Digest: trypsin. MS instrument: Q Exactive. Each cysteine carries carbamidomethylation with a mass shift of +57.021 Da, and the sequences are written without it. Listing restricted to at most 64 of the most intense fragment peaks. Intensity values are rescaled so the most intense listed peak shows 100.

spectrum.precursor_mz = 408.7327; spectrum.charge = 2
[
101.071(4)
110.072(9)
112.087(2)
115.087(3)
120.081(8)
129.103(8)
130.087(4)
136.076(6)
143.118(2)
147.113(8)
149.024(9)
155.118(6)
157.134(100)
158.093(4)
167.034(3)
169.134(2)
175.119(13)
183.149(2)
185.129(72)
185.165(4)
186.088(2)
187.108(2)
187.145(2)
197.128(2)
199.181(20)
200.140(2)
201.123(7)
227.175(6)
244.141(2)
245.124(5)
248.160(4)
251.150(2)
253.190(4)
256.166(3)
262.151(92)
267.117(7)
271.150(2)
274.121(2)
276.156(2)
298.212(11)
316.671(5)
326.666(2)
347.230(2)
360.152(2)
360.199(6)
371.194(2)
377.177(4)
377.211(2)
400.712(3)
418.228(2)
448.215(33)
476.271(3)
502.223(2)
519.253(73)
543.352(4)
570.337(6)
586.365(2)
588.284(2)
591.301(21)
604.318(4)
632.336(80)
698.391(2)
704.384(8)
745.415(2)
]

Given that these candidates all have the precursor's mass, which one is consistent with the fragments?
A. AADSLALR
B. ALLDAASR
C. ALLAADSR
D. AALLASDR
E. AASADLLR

Select C (ALLAADSR).

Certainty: 0.99
Identified fragments: 112.087 R-NH3 immonium | 157.134 a2 | 158.093 y1-NH3 | 175.119 y1 | 185.129 b2 | 199.181 int LL-CO | 227.175 int LL | 244.141 y2-H2O | 245.124 y2-NH3 | 256.166 int LAA | 262.151 y2 | 298.212 b3 | 316.671 y6++ | 360.152 y3-NH3 | 371.194 int LAAD | 377.177 y3 | 448.215 y4 | 502.223 y5-NH3 | 519.253 y5 | 632.336 y6 | 745.415 y7